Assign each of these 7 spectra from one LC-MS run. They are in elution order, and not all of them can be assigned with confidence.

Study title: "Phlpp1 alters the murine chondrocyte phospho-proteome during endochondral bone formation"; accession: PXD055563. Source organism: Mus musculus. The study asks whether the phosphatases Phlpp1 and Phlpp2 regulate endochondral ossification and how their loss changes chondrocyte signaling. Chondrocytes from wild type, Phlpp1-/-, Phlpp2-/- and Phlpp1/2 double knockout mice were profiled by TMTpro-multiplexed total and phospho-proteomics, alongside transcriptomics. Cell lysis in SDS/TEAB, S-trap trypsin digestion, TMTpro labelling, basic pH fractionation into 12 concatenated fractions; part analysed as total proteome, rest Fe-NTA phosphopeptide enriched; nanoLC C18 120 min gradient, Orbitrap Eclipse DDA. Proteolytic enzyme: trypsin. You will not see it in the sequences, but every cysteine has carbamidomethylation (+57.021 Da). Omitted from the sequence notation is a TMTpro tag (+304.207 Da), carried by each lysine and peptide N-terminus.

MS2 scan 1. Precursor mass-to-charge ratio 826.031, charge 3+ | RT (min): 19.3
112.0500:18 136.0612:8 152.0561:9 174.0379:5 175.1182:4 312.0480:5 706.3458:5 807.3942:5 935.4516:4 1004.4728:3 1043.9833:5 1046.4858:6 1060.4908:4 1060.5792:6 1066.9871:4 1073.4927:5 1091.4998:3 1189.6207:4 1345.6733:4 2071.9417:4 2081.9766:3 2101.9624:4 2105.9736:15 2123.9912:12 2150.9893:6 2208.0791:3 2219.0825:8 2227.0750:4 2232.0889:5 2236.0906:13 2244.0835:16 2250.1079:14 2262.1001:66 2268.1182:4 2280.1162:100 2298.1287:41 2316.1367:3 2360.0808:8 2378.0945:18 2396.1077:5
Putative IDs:
1. ERSRTGS(ph)ESS(ph)QTGASATSGR | 0.35
2. ERSRTGS(ph)ES(ph)SQTGASATSGR | 0.20
3. ERS(ph)RTGSESS(ph)QTGASATSGR | 0.10
4. ERSRT(ph)GSESS(ph)QTGASATSGR | 0.10
Observed mass: 2475.071 Da
Peak annotations, taking the likeliest candidate: 175.1182 = y1, 706.3458 = y8, 807.3942 = y9, 935.4516 = y10, 1004.4728 = y11-H3PO4, 1060.5792 = b7-H3PO4, 1091.4998 = y12-H3PO4, 1189.6207 = b8-H3PO4

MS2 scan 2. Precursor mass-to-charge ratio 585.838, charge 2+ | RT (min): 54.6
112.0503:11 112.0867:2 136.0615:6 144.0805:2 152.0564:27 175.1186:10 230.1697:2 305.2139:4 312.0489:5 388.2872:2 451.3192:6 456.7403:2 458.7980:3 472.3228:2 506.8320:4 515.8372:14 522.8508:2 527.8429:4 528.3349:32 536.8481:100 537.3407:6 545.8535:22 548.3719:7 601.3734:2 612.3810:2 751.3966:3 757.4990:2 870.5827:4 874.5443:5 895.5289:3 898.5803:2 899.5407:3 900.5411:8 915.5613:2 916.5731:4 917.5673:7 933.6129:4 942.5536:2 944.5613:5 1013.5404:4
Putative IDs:
1. RAS(ph)AILR | 0.98
Calculated mass: 1169.6606 Da
Organism: Mus musculus
Observed mass: 1169.661 Da
Peak annotations: 112.0867 = R-NH3 immonium, 175.1186 = y1, 305.2139 = cleaved tag, 472.3228 = y4, 536.8481 = precursor-H3PO4++, 601.3734 = b3-H3PO4, 612.3810 = y6-H3PO4, 898.5803 = b6-H3PO4

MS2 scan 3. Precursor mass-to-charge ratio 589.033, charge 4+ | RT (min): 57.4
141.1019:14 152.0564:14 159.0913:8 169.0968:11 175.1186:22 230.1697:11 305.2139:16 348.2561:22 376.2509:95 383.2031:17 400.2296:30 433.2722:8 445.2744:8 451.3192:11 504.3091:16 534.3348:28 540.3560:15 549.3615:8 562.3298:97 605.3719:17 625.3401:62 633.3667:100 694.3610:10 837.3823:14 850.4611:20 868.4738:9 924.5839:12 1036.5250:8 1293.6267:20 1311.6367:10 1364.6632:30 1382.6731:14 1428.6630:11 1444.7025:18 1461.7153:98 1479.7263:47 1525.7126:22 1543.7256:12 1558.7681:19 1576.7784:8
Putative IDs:
1. AWAPPASSM(ox)ADRS(ph)PQPQR | 0.80
2. AWAPPAS(ph)SM(ox)ADRSPQPQR | 0.10
3. AWAPPASS(ph)M(ox)ADRSPQPQR | 0.05
Organism: Mus musculus
Observed mass: 2352.103 Da
Peak annotations, taking the likeliest candidate: 141.1019 = int(AP-CO), 159.0913 = W immonium, 169.0968 = int(AP), 175.1186 = y1, 305.2139 = cleaved tag, 348.2561 = a1, 376.2509 = b1, 383.2031 = y3-NH3, 400.2296 = y3, 534.3348 = a2, 562.3298 = b2, 605.3719 = a3, 625.3401 = y5, 633.3667 = b3, 694.3610 = y6-H3PO4, 850.4611 = y7-H3PO4, 1036.5250 = y9-H3PO4, 1428.6630 = y13-H3PO4, 1525.7126 = y14-H3PO4

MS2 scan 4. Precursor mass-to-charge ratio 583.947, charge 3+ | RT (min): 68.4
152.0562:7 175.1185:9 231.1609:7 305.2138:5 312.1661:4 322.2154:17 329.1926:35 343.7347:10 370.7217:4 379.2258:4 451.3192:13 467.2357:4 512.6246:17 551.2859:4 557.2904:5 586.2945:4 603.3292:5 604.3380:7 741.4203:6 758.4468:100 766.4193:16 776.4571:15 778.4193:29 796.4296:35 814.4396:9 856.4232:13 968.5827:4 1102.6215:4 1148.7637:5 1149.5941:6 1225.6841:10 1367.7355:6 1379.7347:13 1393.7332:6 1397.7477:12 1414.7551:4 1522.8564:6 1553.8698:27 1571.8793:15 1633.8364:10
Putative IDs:
1. RIS(ph)DPLTSS(ph)PGR | 0.60
2. RIS(ph)DPLT(ph)SSPGR | 0.25
3. RIS(ph)DPLTS(ph)SPGR | 0.10
Organism: Mus musculus
Observed mass: 1748.819 Da
Peak annotations, taking the likeliest candidate: 175.1185 = y1, 231.1609 = b1++, 305.2138 = cleaved tag, 312.1661 = y3-NH3, 322.2154 = b3-H3PO4++, 329.1926 = y3, 551.2859 = precursor-H3PO4+++, 586.2945 = y6-H3PO4, 758.4468 = b4-H3PO4, 796.4296 = y8-H3PO4, 856.4232 = b4, 968.5827 = b6-H3PO4, 1149.5941 = b7-H2O

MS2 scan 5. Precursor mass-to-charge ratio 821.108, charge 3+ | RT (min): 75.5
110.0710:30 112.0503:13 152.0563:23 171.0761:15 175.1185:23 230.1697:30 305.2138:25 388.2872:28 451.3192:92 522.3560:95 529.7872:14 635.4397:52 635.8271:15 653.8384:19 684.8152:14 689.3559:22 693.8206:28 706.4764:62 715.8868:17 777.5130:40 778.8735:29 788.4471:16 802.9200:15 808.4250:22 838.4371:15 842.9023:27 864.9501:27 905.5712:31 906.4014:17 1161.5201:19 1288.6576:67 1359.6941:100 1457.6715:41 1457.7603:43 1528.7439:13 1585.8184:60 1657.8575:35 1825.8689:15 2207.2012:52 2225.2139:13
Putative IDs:
1. YRS(ph)DIHTEAVQAALAK | 0.99
Calculated mass: 2460.3023 Da
Organism: Mus musculus
Observed mass: 2460.302 Da
Peak annotations: 110.0710 = H immonium, 305.2138 = cleaved tag, 451.3192 = y1, 522.3560 = y2, 529.7872 = b6-H3PO4++, 635.4397 = y3, 684.8152 = b8-H2O++, 693.8206 = b8++, 706.4764 = y4, 777.5130 = y5, 778.8735 = b10++, 788.4471 = precursor-H3PO4+++, 808.4250 = b4-H3PO4, 842.9023 = b11++, 864.9501 = b13-H3PO4++, 905.5712 = y6, 906.4014 = b4, 1288.6576 = b8-H3PO4, 1359.6941 = b9-H3PO4, 1457.6715 = b9, 1657.8575 = b12-H3PO4

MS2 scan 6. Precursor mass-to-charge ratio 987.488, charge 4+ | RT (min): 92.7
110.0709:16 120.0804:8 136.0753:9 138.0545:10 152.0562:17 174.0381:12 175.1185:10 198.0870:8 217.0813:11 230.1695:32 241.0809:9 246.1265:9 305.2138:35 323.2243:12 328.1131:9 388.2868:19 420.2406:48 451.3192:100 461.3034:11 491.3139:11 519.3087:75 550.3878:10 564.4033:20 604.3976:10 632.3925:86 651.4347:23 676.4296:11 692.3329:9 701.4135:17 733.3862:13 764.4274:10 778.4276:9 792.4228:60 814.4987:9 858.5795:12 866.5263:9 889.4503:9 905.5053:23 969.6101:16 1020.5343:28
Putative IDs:
1. DVICIDNDS(ph)ASEELTEKDTQESQSLK | 0.35
2. DVICIDNDSAS(ph)EELTEKDTQESQSLK | 0.25
3. DVICIDNDSASEELTEKDT(ph)QESQSLK | 0.15
4. DVICIDNDSASEELT(ph)EKDTQESQSLK | 0.10
Organism: Mus musculus
Observed mass: 3945.923 Da
Peak annotations, taking the likeliest candidate: 217.0813 = int(SE), 305.2138 = cleaved tag, 420.2406 = b1, 451.3192 = y1, 491.3139 = a2, 519.3087 = b2, 564.4033 = y2, 604.3976 = a3, 632.3925 = b3, 651.4347 = y3, 764.4274 = a4, 778.4276 = int(TEKD), 792.4228 = b4, 866.5263 = y5, 905.5053 = b5, 1020.5343 = b6

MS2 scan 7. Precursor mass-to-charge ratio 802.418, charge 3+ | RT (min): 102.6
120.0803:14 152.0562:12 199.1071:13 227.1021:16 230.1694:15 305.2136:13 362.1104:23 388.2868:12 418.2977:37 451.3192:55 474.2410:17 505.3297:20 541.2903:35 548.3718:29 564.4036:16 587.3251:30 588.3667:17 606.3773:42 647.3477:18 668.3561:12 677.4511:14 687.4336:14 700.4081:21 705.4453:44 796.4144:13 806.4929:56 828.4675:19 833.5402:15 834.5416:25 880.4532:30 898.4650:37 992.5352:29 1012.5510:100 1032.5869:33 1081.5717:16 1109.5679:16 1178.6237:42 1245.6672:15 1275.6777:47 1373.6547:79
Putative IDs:
1. LSTVTPEPPS(ph)PSQLLQNGR | 0.98
Calculated mass: 2404.2324 Da
Organism: Mus musculus
Observed mass: 2404.232 Da
Peak annotations: 199.1071 = int(TP), 227.1021 = int(PE), 305.2136 = cleaved tag, 362.1104 = int(PPS(ph)), 418.2977 = b1, 474.2410 = y4, 505.3297 = b2, 541.2903 = y10-H3PO4++, 587.3251 = y5, 588.3667 = b3-H2O, 606.3773 = b3, 677.4511 = a4, 687.4336 = b4-H2O, 700.4081 = y6, 705.4453 = b4, 796.4144 = precursor-H2O+++, 806.4929 = b5, 828.4675 = y7, 898.4650 = y8-NH3, 1012.5510 = y9, 1032.5869 = b7, 1081.5717 = y10-H3PO4, 1178.6237 = y11-H3PO4, 1275.6777 = y12-H3PO4, 1373.6547 = y12